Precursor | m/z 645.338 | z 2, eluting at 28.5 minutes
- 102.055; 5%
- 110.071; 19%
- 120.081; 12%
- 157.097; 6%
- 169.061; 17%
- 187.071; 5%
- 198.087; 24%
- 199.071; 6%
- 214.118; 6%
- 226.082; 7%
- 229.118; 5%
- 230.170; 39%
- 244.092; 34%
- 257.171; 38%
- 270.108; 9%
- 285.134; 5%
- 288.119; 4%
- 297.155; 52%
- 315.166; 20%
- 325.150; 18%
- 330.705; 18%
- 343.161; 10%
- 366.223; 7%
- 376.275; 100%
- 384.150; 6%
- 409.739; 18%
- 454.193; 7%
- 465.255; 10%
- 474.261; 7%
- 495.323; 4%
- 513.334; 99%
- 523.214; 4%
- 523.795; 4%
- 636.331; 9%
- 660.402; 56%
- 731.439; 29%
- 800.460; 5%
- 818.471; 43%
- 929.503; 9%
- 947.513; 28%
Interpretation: EGGVESAFHK(+229.16) (very strong, 99%)
Modified residues: a TMT 6/10/11-plex tag on K10
Share of listed intensity explained: 81%
Bonds covered: 8 of 9
Residues whose order the peaks leave open: E1-G2
Fragment assignments:
- a1, 102.055
- imm. H, 110.071
- imm. F, 120.081
- internal GV, 157.097
- b2-H2O, 169.061
- b2, 187.071
- internal GGV, 214.118
- b3-H2O, 226.082
- internal VE, 229.118
- tag ion, 230.170
- b3, 244.092
- internal ESA-H2O, 270.108
- internal FH, 285.134
- internal ESA, 288.119
- a4, 315.166
- b4-H2O, 325.150
- b4, 343.161
- y1, 376.275
- y5^2, 409.739
- b5-H2O, 454.193
- y6-H2O^2, 465.255
- y6^2, 474.261
- y2-H2O, 495.323
- y2, 513.334
- y7^2, 523.795
- p-H2O^2, 636.331
- y3, 660.402
- y4, 731.439
- y5-H2O, 800.460
- y5, 818.471
- y6-H2O, 929.503
- y6, 947.513

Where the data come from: Organism of origin: Rattus norvegicus. The proteins were cleaved with trypsin. Tandem mass spectra were obtained on Q Exactive by means of HCD fragmentation.